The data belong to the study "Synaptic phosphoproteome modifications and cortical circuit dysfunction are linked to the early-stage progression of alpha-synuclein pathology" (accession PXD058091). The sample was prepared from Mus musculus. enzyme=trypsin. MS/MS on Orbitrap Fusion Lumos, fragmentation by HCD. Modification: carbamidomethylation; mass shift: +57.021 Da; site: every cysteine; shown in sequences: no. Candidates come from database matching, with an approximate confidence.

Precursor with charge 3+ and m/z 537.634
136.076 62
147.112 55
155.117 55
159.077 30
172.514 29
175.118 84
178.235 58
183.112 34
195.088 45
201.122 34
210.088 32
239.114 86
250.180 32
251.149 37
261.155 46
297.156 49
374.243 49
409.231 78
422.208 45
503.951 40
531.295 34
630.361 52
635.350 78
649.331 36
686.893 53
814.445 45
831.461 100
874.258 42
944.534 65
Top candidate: THIDTVINALKTER, 0.90
Mods: none
Chemical formula: C69H119N21O23
Bonds covered: 6 of 13
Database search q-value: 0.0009
Protein: AP-2 complex subunit alpha-1 (Ap2a1, P17426)
Protein positions: 368-381
Order not shown by the fragments: D4-V6, N8-E13
Peak assignments:
136.076 62 ?
147.112 55 ?
155.117 55 ?
159.077 30 ?
172.514 29 ?
175.118 84 y1
178.235 58 ?
183.112 34 ?
195.088 45 ?
201.122 34 ?
210.088 32 ?
239.114 86 b2
250.180 32 ?
251.149 37 ?
261.155 46 ?
297.156 49 ?
374.243 49 ?
409.231 78 ?
422.208 45 ?
503.951 40 y13(3+)
531.295 34 b10-17(2+)
630.361 52 y11(2+)
635.350 78 ?
649.331 36 b6-18
686.893 53 y12(2+)
814.445 45 y7-17
831.461 100 y7
874.258 42 ?
944.534 65 y8